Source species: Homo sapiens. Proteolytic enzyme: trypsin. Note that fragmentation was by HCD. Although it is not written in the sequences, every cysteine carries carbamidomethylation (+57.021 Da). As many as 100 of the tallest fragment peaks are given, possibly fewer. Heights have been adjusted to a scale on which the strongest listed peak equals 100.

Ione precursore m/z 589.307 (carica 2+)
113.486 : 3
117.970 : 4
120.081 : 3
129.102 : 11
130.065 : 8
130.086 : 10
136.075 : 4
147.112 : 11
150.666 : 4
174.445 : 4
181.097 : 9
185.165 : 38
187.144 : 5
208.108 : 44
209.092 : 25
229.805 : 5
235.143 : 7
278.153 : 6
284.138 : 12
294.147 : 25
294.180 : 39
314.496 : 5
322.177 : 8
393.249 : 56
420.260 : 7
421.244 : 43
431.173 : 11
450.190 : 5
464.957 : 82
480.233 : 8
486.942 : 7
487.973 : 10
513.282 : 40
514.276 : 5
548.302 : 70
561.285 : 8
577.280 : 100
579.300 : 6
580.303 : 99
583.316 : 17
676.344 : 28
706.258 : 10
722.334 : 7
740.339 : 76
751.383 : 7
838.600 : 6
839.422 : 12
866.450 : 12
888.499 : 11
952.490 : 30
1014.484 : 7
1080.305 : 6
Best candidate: QPIVYPWM(+15.99)K
Probability correct: 99%
Alternatives: nothing close
PTMs: oxidation on M8
Formula: C57H84N12O13S
Calculated monoisotopic mass: 1176.6002 Da
Backbone bonds with an ion: 7 of 8
Protein: Homeobox protein Hox-C4 (HOXC4, P09017)
Protein's organism: Homo sapiens
Neutral mass: 1176.599 Da
Stretches of unproven order: Q1-P2
Peak assignments: 129.102 = y1-H2O, 130.086 = y1-NH3, 136.075 = imm. Y, 147.112 = y1, 208.108 = b2-H2O, 209.092 = b2-NH3, 284.138 = int(PW), 294.147 = y2, 322.177 = b3-NH3, 420.260 = b4-H2O, 421.244 = b4-NH3, 431.173 = int(PWM(+15.99)), 480.233 = y3, 513.282 = y4-CH4SO, 577.280 = y4, 580.303 = precursor-H2O++, 583.316 = b5-H2O, 676.344 = y5-CH4SO, 740.339 = y5, 839.422 = y6, 866.450 = b7-H2O, 888.499 = y7-CH4SO, 952.490 = y7, 1014.484 = b8-NH3